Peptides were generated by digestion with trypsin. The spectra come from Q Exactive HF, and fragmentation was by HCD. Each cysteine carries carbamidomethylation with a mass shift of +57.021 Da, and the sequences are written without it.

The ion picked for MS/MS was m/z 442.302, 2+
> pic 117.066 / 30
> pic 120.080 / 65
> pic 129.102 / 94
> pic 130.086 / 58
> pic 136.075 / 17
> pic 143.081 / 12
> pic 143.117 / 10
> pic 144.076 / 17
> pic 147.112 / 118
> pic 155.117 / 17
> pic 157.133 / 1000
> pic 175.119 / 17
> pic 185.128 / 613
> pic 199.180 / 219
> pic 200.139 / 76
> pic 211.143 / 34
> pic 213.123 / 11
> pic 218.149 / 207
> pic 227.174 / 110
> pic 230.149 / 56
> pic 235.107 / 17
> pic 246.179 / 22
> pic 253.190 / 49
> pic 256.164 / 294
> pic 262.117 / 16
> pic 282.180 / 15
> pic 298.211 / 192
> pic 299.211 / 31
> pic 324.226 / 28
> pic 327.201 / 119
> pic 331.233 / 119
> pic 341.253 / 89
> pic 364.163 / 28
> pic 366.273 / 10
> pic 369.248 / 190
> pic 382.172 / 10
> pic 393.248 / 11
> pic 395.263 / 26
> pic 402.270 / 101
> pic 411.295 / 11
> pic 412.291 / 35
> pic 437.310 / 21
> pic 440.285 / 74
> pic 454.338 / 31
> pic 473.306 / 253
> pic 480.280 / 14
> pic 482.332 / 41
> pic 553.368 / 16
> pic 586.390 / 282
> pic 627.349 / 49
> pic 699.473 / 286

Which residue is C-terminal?
K, lysine.

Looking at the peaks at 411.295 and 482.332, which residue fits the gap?
gap=71.037; residue=alanine (A); residue mass=71.037

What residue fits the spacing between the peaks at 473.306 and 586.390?
Gap: 113.084 | Match: leucine or isoleucine (L/I) | Residue mass: 113.084

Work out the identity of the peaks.
157.133 a2; 185.128 b2; 256.164 internal-LAA; 699.473 y7; 586.390 y6; 473.306 y5; 199.180 internal-LL-28; 218.149 y2; 298.211 b3; 369.248 internal-LLAA; 327.201 internal-AALA; 331.233 y3; 147.112 y1; 227.174 internal-LL; 402.270 y4; 129.102 y1-18; 200.139 y2-18; 130.086 y1-17; 482.332 b5; 454.338 a5; 553.368 b6; 143.081 internal-AA; 411.295 b4

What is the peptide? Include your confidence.
ALLLAALAK
Est. probability: 99%

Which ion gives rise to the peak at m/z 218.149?
m/z 218.149 represents y2, namely the last 2 residues (AK), charge 1+.